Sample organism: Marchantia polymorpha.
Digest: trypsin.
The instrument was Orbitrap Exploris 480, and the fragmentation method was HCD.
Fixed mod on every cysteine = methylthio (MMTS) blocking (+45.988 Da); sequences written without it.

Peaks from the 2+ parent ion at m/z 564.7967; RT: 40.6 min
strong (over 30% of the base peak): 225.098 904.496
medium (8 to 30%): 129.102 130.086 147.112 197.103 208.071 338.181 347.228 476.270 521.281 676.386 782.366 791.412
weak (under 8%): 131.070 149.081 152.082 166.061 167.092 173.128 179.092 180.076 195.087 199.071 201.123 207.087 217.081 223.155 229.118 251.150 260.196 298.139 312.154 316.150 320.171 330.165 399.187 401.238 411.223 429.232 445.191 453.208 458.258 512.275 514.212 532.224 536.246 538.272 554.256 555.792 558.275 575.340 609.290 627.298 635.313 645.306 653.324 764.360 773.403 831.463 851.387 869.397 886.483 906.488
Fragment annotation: 129.102: y1-H2O+; 130.086: y1-NH3+; 147.112: y1+; 173.128: internal TV-CO; 197.103: a2+; 199.071: internal DT-H2O; 201.123: internal TV; 207.087: b2-H2O+; 217.081: internal DT; 223.155: internal HL-CO; 225.098: b2+; 229.118: internal LD; 251.150: internal HL; 260.196: y2+; 298.139: internal DTV-H2O; 312.154: internal LDT-H2O; 316.150: internal DTV; 320.171: b3-H2O+; 330.165: internal LDT; 338.181: b3+; 347.228: y3+; 429.232: internal LDTV; 445.191: internal DTVE; 453.208: b4+; 458.258: y4-H2O+; 476.270: y4+; 512.275: y9-H2O++; 521.281: y9++; 536.246: b5-H2O+; 554.256: b5+; 555.792: p-H2O++; 575.340: y5+; 635.313: b6-H2O+; 653.324: b6+; 676.386: y6+; 764.360: b7-H2O+; 773.403: y7-H2O+; 782.366: b7+; 791.412: y7+; 851.387: b8-H2O+; 869.397: b8+; 886.483: y8-H2O+; 904.496: y8+
Candidate peptides: {"SHLDTVESLK": 0.99}
PTMs: none
Elemental formula: C48H81N13O18
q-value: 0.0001
Observed mass: 1127.579 Da
Order not shown by the fragments: none